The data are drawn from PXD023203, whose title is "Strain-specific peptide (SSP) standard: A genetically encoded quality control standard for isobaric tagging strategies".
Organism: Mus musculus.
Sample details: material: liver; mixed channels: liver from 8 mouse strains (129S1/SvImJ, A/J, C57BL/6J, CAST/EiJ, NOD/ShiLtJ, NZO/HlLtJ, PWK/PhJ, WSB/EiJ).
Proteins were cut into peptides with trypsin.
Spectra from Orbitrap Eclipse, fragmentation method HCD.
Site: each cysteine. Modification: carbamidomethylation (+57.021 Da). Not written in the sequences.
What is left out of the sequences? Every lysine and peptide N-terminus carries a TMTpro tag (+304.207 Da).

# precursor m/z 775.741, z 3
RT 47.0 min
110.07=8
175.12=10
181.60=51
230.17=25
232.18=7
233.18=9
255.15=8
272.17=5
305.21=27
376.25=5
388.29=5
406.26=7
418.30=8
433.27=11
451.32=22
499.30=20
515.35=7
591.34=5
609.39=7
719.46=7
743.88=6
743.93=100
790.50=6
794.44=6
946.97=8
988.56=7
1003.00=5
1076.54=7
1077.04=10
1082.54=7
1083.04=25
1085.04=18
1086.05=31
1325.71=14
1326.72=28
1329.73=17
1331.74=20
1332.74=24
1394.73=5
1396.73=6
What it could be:
1. QGTFHSQQALEYGTK, carrying a sodium ion in place of a proton (+21.982 Da) at an undetermined site - tentative
Peak labels: [(451.32, "y1"), (609.39, "y3"), (946.97, "y14^2"), (433.27, "b1"), (591.34, "b3"), (110.07, "imm H"), (305.21, "tag ion")]